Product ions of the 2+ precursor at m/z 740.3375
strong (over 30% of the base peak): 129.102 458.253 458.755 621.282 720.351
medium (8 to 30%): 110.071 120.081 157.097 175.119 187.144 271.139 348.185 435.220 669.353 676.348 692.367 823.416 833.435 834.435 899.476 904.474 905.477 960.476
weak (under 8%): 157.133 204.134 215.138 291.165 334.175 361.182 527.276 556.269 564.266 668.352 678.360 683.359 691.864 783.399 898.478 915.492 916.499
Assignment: FDEQHFAMIGER
Match probability: 90%
PTMs: none | Elemental formula: C65H94N18O20S | Mass error: -0.5 ppm | Intensity explained: 12% | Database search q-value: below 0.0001 | From protein: Ribonuclease R (rnr, A0ABM5M0Y5) | Position in protein: 667-678 | Protein's organism: Bacillus atrophaeus | Precursor neutral mass: 1478.660 Da
Peak assignments:
110.071 immonium H
120.081 immonium F
175.119 y_1
361.182 y_3
676.348 y_6
823.416 y_7
960.476 y_8

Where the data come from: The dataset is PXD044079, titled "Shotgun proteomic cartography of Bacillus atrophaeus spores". Sampled organism(s): Bacillus atrophaeus ATCC 9372. Sample details: strain: ATCC 9372; material: spores; extract: SDS-PAGE single band, trypsin digest. The proteins were cleaved with trypsin. Spectra were acquired on Q Exactive HF.